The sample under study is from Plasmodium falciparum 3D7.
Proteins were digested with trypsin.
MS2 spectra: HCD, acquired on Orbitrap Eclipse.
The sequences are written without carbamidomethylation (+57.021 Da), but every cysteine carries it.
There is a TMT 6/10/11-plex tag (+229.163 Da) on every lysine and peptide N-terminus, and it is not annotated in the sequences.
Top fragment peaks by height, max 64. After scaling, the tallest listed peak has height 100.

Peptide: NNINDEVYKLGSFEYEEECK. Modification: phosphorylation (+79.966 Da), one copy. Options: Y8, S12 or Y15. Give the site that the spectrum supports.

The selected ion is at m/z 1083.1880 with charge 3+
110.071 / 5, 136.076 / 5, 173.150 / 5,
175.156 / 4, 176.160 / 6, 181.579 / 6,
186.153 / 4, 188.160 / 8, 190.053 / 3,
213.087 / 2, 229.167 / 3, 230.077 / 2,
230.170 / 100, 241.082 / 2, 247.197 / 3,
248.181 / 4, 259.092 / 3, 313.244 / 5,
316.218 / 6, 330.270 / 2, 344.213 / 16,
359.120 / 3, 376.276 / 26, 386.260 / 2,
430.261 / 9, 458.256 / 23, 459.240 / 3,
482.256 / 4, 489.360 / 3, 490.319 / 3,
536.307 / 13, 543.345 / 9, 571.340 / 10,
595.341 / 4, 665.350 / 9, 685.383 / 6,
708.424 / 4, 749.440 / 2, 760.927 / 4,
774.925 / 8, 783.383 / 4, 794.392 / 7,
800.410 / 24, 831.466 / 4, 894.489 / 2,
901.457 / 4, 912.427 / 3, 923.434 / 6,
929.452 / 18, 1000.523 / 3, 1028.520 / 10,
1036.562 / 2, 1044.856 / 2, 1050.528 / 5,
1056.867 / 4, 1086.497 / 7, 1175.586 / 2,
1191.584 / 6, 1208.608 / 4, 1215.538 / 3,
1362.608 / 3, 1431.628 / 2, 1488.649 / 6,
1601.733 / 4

The signal assigned to y6 at 1086.497, y7 at 1215.538 and y8 at 1362.608 is compatible with S12 and not with Y15. Looking at b9++ at 774.925, b10++ at 831.466 and b8 at 1191.584, the match is with S12, not with Y8. The site turns out to be S12: NNINDEVYKLGS[Phospho]FEYEEECK.

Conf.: 0.99
Marked peaks: [(136.08, "imm. Y"), (230.08, "internal-ND"), (230.17, "cleaved tag"), (241.08, "internal-EE-H2O"), (259.09, "internal-EE"), (316.22, "a1"), (344.21, "b1"), (359.12, "internal-NDE"), (376.28, "y1"), (430.26, "a2"), (458.26, "b2"), (536.31, "y2"), (543.35, "a3"), (571.34, "b3"), (665.35, "y3"), (685.38, "b4"), (749.44, "internal-EVYK"), (774.93, "b9++"), (783.38, "b5-NH3"), (794.39, "y4"), (800.41, "b5"), (831.47, "b10++"), (894.49, "b12-H3PO4++"), (901.46, "a6"), (912.43, "b6-NH3"), (923.43, "y5"), (929.45, "b6"), (1000.52, "a7"), (1028.52, "b7"), (1050.53, "prec-H3PO4+++"), (1086.50, "y6"), (1175.59, "y15-H3PO4++"), (1191.58, "b8"), (1215.54, "y7"), (1362.61, "y8"), (1431.63, "y9-H3PO4"), (1488.65, "y10-H3PO4"), (1601.73, "y11-H3PO4")]